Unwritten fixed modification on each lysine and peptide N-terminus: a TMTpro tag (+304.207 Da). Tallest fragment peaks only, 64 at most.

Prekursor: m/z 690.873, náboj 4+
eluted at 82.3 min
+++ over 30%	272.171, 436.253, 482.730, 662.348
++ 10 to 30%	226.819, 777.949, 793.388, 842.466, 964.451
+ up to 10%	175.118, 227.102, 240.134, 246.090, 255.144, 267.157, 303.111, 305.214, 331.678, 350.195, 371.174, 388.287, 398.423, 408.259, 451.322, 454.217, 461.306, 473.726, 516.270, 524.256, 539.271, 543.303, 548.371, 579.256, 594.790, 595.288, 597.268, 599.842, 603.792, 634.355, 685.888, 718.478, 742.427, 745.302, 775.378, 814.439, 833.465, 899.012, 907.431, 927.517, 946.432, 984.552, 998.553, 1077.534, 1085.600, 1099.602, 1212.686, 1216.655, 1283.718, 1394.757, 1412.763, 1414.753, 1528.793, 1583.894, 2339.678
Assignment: MPEMNGLEALTAIKEHDPR (0.60); alternatively MPEMNGIEALTAIKEHDPR (0.35)
Fragment assignments, taking the likeliest candidate:
m/z 175.118: y1+
m/z 227.102: PE internal
m/z 246.090: MN internal
m/z 255.144: y2-NH3+
m/z 272.171: y2+
m/z 303.111: MNG internal
m/z 305.214: tag ion
m/z 408.259: a1+
m/z 436.253: b1+
m/z 524.256: y4+
m/z 543.303: y6++
m/z 599.842: y7++
m/z 634.355: a3+
m/z 662.348: b3+
m/z 685.888: y9++
m/z 718.478: TAIK internal
m/z 742.427: y10++
m/z 775.378: b4-H2O+
m/z 777.949: y11++
m/z 793.388: b4+
m/z 814.439: KEHD internal
m/z 833.465: y12-H2O++
m/z 842.466: y12++
m/z 899.012: y13++
m/z 907.431: b5+
m/z 927.517: y14++
m/z 946.432: b6-H2O+
m/z 964.451: b6+
m/z 1077.534: b7+
m/z 1085.600: y6+

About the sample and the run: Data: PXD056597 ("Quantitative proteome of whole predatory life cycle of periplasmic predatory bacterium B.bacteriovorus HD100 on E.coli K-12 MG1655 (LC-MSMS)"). Sample source (organism): Bdellovibrio bacteriovorus HD100. Sample conditions: strain: HD100 and K-12 MG1655; material: cell pellet; genotype: wild type; medium: Ca/HEPES buffer. Protein cleavage by trypsin. The measurements were made on Orbitrap Fusion Lumos.